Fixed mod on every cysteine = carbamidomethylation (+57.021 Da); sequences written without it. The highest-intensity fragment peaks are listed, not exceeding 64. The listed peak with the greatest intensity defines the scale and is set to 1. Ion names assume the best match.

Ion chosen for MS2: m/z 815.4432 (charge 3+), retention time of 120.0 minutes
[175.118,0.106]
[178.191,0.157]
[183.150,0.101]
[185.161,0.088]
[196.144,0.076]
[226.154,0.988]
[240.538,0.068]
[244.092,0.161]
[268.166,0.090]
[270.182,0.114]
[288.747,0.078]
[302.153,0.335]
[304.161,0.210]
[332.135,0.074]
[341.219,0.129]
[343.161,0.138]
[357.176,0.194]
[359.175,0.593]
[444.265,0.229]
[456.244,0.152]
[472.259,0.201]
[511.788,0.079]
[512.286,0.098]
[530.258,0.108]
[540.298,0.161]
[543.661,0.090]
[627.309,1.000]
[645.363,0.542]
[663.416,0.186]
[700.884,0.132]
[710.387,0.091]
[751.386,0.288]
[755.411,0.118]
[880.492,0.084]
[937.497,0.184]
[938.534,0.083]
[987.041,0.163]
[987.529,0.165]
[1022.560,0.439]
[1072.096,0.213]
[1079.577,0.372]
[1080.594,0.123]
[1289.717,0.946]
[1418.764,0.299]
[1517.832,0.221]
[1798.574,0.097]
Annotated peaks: [(175.118, "y1"), (226.154, "int(KP)"), (244.092, "int(DQ)"), (268.166, "int(PLG)"), (270.182, "int(GLV)"), (302.153, "b2"), (304.161, "y2"), (341.219, "int(QLV)"), (343.161, "int(VDQ)"), (357.176, "int(DQL)"), (359.175, "b3"), (444.265, "a4"), (456.244, "int(LVDQ)"), (472.259, "b4"), (511.788, "y9++"), (512.286, "y9++ isotope"), (530.258, "y4"), (540.298, "y10++"), (627.309, "y5"), (645.363, "y12++"), (700.884, "y13-H2O++"), (755.411, "y6"), (937.497, "y17++"), (987.041, "y18++"), (1022.560, "y9"), (1072.096, "y20++"), (1079.577, "y10"), (1289.717, "y12"), (1418.764, "y13"), (1517.832, "y14")]
Proposed peptide: K(ac)MGLVDQLVEPLGPGLKPPEER, probability 0.80; (ac)-KMGLVDQLVEPLGPGLKPPEER, probability 0.10
Source protein: Trifunctional enzyme subunit alpha, mitochondrial (HADHA, P40939) | Species: Homo sapiens | Neutral mass: 2443.308 Da

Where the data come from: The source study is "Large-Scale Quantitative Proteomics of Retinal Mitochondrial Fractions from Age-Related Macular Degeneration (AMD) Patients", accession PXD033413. The analysed material came from Homo sapiens. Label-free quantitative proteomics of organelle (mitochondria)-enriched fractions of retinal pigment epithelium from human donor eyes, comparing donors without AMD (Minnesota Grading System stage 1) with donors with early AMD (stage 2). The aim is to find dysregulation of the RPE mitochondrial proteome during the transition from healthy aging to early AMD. Conditions of this sample: material: retinal pigment epithelium, organelle-enriched fraction; clinical group: early AMD (Minnesota Grading System stage 2). The enzyme used for digestion was trypsin. Run on Orbitrap Fusion Lumos.